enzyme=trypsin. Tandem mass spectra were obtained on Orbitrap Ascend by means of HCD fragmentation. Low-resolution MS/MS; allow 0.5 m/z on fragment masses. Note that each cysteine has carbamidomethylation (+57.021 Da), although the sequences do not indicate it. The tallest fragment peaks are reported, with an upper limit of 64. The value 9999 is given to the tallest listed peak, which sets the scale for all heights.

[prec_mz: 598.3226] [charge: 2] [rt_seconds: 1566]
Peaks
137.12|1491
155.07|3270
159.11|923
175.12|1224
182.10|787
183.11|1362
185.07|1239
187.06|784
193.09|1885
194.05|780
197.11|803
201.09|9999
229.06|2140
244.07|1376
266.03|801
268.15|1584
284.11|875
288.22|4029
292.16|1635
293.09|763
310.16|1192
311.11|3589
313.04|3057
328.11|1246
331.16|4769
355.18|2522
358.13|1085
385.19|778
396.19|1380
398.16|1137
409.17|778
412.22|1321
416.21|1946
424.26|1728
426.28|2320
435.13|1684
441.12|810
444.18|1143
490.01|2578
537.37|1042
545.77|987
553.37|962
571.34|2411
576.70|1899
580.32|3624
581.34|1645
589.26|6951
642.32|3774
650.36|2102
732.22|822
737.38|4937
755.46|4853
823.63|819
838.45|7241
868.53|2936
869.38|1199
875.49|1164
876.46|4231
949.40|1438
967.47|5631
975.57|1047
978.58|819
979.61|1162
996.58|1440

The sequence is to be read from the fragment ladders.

The precursor sits at m/z 598.3226 with charge 2+, so the neutral mass is 1194.631 Da.

Take water plus a proton (19.018) as the start and read the y series from the C-terminus:
y? 155.07: +136.05 = a gap, left open
y? 284.11: +129.04 = E
y? 355.18: +71.07 = A
y? 571.34: +216.16 = a gap that could be D + T, or E + S
y? 642.32: +70.98 = A
y? 755.46: +113.14 = L/I
y? 868.53: +113.07 = L/I
y? 996.58: +128.05 = K/Q
Taking the last y ion from MH+ leaves 199.06 = a gap that could be A + K/Q

b-ion ladder, read starting at the N-terminus, from a single proton (1.007):
b? 328.11: +327.10 = a gap, left open
b? 441.12: +113.01 = L/I

Putting the steps together: <199.06>(K/Q)LLA<216.16>AE<136.05>. This is not a full sequence. L = Leu or Ile.

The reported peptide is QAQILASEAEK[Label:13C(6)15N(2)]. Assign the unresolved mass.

- QA: calculated 199.096, observed 199.06
- SE: calculated 216.075, observed 216.16
- K[Label:13C(6)15N(2)]: calculated 136.109, observed 136.05
The whole peptide comes to 1194.634 Da, against 1194.631 measured.

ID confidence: very high, 99%
Matched peaks: y1-H2O = 137.12, y1 = 155.07, b2-H2O = 182.10, b2-NH3 = 183.11, y2 = 284.11, b3-H2O = 310.16, b3-NH3 = 311.11, b3 = 328.11, y3 = 355.18, b4-NH3 = 424.26, b4 = 441.12, b5-NH3 = 537.37, y5 = 571.34, precursor-H2O++ = 589.26, y6 = 642.32, y7 = 755.46, y8 = 868.53, y8 isotope = 869.38, y9-H2O = 978.58, y9 = 996.58